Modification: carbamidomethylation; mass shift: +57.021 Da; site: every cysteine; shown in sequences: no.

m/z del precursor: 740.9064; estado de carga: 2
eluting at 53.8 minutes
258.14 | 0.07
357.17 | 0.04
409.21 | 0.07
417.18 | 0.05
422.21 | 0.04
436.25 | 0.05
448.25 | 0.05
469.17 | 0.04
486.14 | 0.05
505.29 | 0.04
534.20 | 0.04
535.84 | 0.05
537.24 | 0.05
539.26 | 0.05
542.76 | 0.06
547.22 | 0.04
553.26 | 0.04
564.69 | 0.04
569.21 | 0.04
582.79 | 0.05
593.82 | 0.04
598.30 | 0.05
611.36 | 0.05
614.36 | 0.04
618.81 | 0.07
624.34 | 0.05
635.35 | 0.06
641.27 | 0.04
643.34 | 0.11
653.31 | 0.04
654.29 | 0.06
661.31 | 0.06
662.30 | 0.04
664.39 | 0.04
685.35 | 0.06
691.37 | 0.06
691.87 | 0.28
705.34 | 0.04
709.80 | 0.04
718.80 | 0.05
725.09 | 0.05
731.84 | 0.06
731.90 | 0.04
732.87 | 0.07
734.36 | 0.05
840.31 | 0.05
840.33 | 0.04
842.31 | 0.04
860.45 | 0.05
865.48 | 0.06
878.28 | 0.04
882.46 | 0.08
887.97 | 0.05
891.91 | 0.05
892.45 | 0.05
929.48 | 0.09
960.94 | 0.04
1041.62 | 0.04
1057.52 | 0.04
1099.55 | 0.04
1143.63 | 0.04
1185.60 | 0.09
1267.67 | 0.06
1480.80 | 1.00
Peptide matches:
1. VPVKEGTFTLFDK, probable
Monoisotopic mass: 1479.7973 Da; Precursor error: +0.6 ppm; Matched intensity: 31%; Bond coverage: 4 of 12; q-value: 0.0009; Order not shown by the fragments: P2-V3, E5-L10, F11-K13
Fragment assignments: y3 at 409.21, y12^2 at 691.37, p-H2O^2 at 731.90, y9 at 1057.52, y10 at 1185.60, y11-NH3 at 1267.67, p at 1480.80

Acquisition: The digesting enzyme was trypsin. Data were collected on timsTOF Pro.